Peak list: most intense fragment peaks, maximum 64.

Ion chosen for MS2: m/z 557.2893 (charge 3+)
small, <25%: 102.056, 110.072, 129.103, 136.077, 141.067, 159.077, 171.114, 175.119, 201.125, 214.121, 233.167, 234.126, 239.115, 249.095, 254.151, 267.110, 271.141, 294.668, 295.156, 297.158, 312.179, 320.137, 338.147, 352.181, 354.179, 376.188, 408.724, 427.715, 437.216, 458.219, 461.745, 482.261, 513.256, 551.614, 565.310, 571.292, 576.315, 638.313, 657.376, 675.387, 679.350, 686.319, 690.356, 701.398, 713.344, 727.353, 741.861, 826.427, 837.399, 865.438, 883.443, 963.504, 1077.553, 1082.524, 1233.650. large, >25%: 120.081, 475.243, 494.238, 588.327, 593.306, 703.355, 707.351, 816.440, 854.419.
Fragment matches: y1 = 175.119, y2 = 312.179, y3 = 475.243, y4 = 588.327, y4++ = 294.668, y5 = 703.355, y5++ = 352.181, y6 = 816.440, y6++ = 408.724, y7 = 963.504, y7++ = 482.261, y8 = 1077.553, y10 = 1233.650, b2 = 267.110, b3 = 338.147, b4 = 437.216, b5 = 494.238, b6 = 593.306, b6++ = 297.158, b7 = 707.351, b7++ = 354.179, b8 = 854.419, b8++ = 427.715, b10 = 1082.524, y2-NH3 = 295.156, y3-NH3 = 458.219, b3-H2O = 320.137, b8-NH3 = 837.399, a2 = 239.115, a6 = 565.310, a7 = 679.350, a8 = 826.427, parent-NH3+++ = 551.614, internal-AV = 171.114, internal-VN = 214.121, internal-GVN = 271.141, internal-FID = 376.188, imm E = 102.056, imm H = 110.072, imm F = 120.081, imm Y = 136.077
Leading candidate: HEAVGVNFIDIYHR
Est. probability: 99%
Monoisotopic mass: 1668.8372 Da
Precursor mass error: +5.3 ppm
Bond coverage: 12 of 13
Precursor neutral mass: 1668.846 Da

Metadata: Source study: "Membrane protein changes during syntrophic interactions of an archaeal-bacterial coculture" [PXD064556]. The study's record names Nitratidesulfovibrio vulgaris str. Hildenborough and Methanococcus maripaludis S2. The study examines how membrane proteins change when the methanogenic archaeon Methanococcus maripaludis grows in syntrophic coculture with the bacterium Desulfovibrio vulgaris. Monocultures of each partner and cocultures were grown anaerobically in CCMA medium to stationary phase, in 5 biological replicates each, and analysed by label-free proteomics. Experimental condition: material: whole cells; medium: CCMA medium, anaerobic, 37 °C; time: stationary phase. The proteins were cleaved with trypsin. Mass spectrometer Orbitrap Exploris 480, fragmentation HCD.